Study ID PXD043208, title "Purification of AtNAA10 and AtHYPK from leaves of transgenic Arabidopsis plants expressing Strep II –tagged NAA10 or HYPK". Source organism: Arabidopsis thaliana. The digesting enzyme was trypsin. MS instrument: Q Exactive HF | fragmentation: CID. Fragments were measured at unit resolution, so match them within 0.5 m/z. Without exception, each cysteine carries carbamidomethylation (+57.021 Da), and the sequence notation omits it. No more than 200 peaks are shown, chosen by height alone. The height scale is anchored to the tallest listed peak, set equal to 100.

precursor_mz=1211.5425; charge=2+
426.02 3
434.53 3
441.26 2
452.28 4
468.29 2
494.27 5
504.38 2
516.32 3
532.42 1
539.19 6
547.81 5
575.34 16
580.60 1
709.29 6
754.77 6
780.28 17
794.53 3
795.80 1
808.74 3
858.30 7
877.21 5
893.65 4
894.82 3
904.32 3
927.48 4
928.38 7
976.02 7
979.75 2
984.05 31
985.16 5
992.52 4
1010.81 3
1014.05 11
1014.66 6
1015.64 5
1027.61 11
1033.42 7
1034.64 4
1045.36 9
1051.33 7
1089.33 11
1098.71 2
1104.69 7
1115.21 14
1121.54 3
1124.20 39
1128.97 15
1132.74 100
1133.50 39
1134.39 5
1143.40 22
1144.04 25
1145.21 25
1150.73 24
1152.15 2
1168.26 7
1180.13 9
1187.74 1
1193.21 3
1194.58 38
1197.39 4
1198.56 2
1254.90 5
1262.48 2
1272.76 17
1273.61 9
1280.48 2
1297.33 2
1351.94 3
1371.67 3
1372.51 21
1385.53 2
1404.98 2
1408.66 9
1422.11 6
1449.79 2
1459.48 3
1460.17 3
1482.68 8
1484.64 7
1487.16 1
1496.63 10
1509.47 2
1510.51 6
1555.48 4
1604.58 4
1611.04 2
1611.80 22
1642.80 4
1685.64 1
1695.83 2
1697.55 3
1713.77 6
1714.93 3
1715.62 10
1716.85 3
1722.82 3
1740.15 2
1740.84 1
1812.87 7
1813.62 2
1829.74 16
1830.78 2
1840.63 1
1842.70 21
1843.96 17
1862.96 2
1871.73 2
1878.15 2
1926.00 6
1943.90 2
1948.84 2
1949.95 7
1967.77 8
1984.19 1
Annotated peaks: y5+ 709.29; y6+ +A 780.28; y7+ +F 927.48; y9+ +ES 1143.40; y11+ +VE 1371.67; y14+ +SQE 1715.62; y14++ 858.30; y15+ +N 1829.74; y16++ +H 984.05; y17++ +S 1027.61; y19++ +PL 1132.74; b10+ 1051.33; b13+ +VEE 1408.66; b15+ +SF 1642.80; b16+ +A 1713.77; b17+ +E 1842.70; y16-H2O+ 1948.84; b6-H2O+ 575.34; b9-H2O+ 904.32; b10-H2O+ 1033.42; b12-NH3+ 1262.48; b16+ isotope 1714.93; y15+ isotope 1830.78
Interpretation: SAPLSHNSQEVEESFAEEEFR
Posterior probability: 99%
Chemical formula: C103H152N28O40; Mass error: -0.7 ppm; Measured neutral mass: 2421.070 Da; Residues the ladder does not order: S1-A2, P3-L4, S8-E10, V11-E12, E18-R21